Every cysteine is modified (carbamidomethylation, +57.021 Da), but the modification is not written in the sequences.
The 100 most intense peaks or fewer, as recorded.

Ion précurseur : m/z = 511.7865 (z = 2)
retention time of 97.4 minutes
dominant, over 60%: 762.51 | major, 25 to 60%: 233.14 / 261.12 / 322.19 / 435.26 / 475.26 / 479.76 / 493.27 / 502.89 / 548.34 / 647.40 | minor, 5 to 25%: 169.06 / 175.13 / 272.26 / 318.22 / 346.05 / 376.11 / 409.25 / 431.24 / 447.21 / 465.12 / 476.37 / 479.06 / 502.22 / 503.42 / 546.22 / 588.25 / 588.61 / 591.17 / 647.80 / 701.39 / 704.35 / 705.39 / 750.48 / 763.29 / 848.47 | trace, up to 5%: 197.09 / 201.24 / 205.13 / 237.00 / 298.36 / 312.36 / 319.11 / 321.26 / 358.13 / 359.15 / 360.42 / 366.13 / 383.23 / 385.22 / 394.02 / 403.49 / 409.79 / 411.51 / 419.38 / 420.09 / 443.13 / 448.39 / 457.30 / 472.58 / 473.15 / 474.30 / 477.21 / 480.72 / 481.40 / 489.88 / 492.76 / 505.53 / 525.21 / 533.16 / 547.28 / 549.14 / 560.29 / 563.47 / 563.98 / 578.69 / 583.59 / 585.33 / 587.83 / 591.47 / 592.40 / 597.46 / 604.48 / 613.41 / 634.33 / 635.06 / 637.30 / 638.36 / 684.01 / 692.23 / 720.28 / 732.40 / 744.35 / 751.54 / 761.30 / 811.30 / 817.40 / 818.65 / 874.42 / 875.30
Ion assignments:
175.13 → y1
233.14 → a2
261.12 → b2
322.19 → y2
358.13 → b3-H2O
376.11 → b3
435.26 → y3
447.21 → a4
457.30 → b4-H2O
475.26 → b4
502.89 → prec-H2O 2+
548.34 → y4
588.25 → b5
647.40 → y5
701.39 → b6
762.51 → y6
848.47 → b7
Interpretation: M[Oxidation]LDVLLFR
Assignment confidence: high
Chemical formula: C47H79N11O12S
Source protein: serine--tRNA ligase (AB1Y20_003717, A0AB34J7L4)
Observed mass: 1021.558 Da
Order taken from the database: M1-L2

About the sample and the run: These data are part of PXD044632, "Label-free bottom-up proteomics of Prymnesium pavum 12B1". Sample: Prymnesium parvum. Conditions of this sample: strain: 12B1; material: lyophilized cell pellet; extract: tryptic peptides (urea/SDS lysate). Protease for the digest: trypsin. Mass spectrometer: Orbitrap Fusion. Fragmentation method: CID. Fragments were measured at unit resolution, so match them within 0.5 m/z.